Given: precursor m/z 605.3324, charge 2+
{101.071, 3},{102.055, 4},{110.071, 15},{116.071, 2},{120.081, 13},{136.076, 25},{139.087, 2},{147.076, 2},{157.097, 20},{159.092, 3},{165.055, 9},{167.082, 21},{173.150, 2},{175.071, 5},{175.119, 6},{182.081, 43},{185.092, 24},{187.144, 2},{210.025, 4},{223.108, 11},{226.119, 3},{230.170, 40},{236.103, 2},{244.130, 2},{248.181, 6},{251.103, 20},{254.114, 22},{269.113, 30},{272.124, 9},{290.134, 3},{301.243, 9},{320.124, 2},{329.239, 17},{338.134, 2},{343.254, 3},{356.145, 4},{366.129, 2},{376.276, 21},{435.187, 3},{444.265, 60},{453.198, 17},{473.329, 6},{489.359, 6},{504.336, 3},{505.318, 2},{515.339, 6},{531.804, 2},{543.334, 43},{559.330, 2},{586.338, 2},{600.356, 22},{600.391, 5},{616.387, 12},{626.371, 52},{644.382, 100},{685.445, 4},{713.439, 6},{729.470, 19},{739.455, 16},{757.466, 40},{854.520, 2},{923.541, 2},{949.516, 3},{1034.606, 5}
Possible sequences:
#1 [TMT6plex]-VDVTLPSSY: very high
Formula: C52[13C]4H89N10[15N]O18
Theoretical neutral mass: 1208.6492 Da
Mass error: +0.9 ppm
Cleavages seen: 8 of 8
Protein match: IgGFc-binding protein (FCGBP, Q9Y6R7)
Protein's organism: Homo sapiens
Residues whose order the peaks leave open: none
Assignments: 182.08: y(1); 269.11: y(2); 356.15: y(3); 453.20: y(4); 329.24: b(1); 444.27: b(2); 543.33: b(3); 644.38: b(4); 757.47: b(5); 854.52: b(6); 251.10: y(2)-18; 338.13: y(3)-18; 435.19: y(4)-18; 626.37: b(4)-18; 739.46: b(5)-18; 923.54: b(7)-18; 301.24: a(1); 515.34: a(3); 616.39: a(4); 729.47: a(5); 147.08: int SS-28; 157.10: int PS-28; 167.08: int PS-18; 175.07: int SS; 185.09: int PS; 254.11: int PSS-18; 272.12: int PSS; 136.08: Imm-Y; 230.17: intact tag

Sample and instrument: The sample originates from Homo sapiens. Sample details: material: esophageal biopsy; multiplexed: Barrett's esophagus, paired adjacent normal and non-Barrett's control biopsies. Protease used: trypsin. Instrument | Q Exactive HF-X. Where isotope peaks gave a fragment's charge, it was converted to its singly charged m/z.